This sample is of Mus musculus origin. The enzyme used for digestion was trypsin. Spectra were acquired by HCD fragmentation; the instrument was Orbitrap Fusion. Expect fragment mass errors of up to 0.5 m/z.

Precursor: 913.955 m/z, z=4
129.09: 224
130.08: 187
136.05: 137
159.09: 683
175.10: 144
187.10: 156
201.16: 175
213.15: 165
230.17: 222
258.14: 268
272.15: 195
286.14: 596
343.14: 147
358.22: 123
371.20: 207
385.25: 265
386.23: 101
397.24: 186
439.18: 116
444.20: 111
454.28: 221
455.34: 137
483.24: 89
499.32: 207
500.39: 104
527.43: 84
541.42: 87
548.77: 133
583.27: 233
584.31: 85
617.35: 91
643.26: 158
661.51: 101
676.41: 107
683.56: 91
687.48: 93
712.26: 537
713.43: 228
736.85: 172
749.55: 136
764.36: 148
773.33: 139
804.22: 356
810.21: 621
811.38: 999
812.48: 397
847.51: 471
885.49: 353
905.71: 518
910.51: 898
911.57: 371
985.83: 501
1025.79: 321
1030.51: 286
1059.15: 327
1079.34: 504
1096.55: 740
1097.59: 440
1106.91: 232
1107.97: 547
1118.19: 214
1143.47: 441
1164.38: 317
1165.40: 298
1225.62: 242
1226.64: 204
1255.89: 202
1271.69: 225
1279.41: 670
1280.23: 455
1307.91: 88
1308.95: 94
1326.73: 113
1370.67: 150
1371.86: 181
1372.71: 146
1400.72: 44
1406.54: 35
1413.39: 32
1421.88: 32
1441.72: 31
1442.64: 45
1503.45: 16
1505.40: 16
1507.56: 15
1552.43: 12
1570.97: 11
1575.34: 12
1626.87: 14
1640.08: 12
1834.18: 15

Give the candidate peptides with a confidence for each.
1. VWVNPPGKEPRPAEVLAEGEGNTEWVVEEGSYK (confidence 0.99)

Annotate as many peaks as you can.
y3 397.24; y4 454.28; y5 583.27; y6 712.26; y7 811.38; y8 910.51; y9 1096.55; y9 2+ 548.77; y10 1225.62; y11 1326.73; y13 2+ 749.55; b2 286.14; b3 385.25; b4 499.32; b16 2+ 885.49; b18 2+ 985.83; b21 2+ 1106.91; b22 2+ 1164.38; b23 3+ 810.21; b24 2+ 1279.41; b26 2+ 1421.88; y1-H2O 129.09; a2 258.14; a13 1400.72; b6-NH3 or b19 3+ 676.41; Imm-Y 136.05; Imm-W 159.09; y5 iso1 584.31; y6 iso1 713.43; y7 iso1 812.48; y8 iso1 911.57; y9 iso1 1097.59; y10 iso1 1226.64

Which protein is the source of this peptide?
Pro-Pol-dUTPase polyprotein (pro-pol-dUTPase, V9H0W7), residues 1136 to 1168.

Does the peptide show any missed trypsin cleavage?
After K8; 1 in total.